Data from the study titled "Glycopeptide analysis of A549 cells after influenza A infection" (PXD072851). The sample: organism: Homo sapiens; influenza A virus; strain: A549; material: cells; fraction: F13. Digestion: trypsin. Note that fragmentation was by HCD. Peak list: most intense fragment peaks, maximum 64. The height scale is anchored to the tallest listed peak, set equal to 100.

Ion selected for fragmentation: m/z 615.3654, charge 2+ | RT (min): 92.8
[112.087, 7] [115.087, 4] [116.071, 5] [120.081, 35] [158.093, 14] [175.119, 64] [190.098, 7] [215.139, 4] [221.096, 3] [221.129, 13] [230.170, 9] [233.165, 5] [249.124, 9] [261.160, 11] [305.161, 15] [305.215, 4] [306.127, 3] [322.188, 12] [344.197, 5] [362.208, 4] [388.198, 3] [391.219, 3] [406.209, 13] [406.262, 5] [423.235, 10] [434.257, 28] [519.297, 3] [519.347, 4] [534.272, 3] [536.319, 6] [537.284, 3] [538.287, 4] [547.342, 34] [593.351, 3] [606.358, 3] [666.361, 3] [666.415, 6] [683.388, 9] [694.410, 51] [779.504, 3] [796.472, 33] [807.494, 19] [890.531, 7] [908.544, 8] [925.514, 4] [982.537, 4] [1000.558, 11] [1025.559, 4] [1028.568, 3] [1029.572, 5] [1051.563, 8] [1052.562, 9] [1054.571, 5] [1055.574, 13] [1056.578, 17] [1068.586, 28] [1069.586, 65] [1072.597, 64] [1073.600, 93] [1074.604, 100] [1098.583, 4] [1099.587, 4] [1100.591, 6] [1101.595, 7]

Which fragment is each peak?
y1 +R at 175.119 | y2 +F at 322.188 | y3 +T at 423.235 | y4 +I at 536.319 | y5 +F at 683.388 | y6 +I at 796.472 | b1 +[+304.2071]-E at 434.257 | b2 +I at 547.342 | b3 +F at 694.410 | b4 +I at 807.494 | b5 +T at 908.544 | y1-NH3 at 158.093 | y2-NH3 at 305.161 | y3-NH3 at 406.209 | y4-NH3 at 519.297 | y5-NH3 at 666.361 | b5-H2O at 890.531 | a1 at 406.262 | a2 at 519.347 | a3 at 666.415 | a4 at 779.504 | prec-H2O++ at 606.358 | int(IT) at 215.139 | int(TF-CO) at 221.129 | int(IF-CO) at 233.165 | int(TF) at 249.124 | int(IF) at 261.160 | int(FIT-H2O) at 344.197 | int(FIT) at 362.208 | imm. R-NH3 at 112.087 | imm. F at 120.081 | tag ion at 305.215

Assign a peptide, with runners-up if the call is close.
[+304.2071]-EIFITFR
Assignment confidence: 99%
Also possible: none close

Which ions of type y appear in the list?
y1, y2, y3, y4, y5 and y6.

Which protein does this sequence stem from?
DnaJ homolog subfamily A member 3, mitochondrial (DNAJA3, Q96EY1, Homo sapiens), residues 326 to 332.

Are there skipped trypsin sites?
No, none.

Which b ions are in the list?
b1, b2, b3, b4 and b5.